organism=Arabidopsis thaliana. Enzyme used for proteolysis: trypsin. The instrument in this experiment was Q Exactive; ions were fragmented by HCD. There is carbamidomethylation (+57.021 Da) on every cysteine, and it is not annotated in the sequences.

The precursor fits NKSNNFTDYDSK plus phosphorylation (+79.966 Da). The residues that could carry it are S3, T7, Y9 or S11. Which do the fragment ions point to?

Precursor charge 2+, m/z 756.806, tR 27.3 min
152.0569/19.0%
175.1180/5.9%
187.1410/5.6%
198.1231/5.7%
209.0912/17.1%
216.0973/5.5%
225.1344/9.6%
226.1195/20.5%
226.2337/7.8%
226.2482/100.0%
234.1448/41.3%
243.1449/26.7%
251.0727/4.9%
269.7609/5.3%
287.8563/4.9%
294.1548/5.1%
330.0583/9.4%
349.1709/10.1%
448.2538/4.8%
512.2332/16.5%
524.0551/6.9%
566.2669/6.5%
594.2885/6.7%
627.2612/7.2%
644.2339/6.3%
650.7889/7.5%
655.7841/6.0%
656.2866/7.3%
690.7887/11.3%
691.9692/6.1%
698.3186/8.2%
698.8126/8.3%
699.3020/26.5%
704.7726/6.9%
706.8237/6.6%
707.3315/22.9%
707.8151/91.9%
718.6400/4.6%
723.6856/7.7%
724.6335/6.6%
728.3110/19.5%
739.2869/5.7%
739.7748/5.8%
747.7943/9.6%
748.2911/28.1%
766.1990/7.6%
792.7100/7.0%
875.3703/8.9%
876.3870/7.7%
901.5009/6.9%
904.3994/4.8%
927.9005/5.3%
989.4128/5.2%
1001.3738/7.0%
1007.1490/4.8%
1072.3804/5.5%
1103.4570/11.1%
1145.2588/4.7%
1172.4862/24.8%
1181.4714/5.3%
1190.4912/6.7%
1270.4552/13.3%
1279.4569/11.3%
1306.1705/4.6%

The location is S3: NKS[Phospho]NNFTDYDSK. The evidence from y6 at 728.3110, y7 at 875.3703 and y9 at 1103.4570 fits S3 and not T7. The ion evidence from y4 at 512.2332, y6 at 728.3110 and y9 at 1103.4570 matches a modified S3 and not a modification on Y9. Take y2 at 234.1448, y4 at 512.2332 and y6 at 728.3110: this evidence fits S3 and not S11.

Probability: 0.99
Assignments:
b2-H2O: 225.1344
b2-NH3: 226.1195
y2: 234.1448
b2: 243.1449
y3: 349.1709
y4: 512.2332
y5: 627.2612
y11-H3PO4^2+: 650.7889
parent-H3PO4^2+: 707.8151
y6: 728.3110
parent-H2O^2+: 747.7943
parent-NH3^2+: 748.2911
y7: 875.3703
y8: 989.4128
b8: 1001.3738
y9: 1103.4570
y10-H3PO4: 1172.4862
b10-H3PO4: 1181.4714
y10: 1270.4552
b10: 1279.4569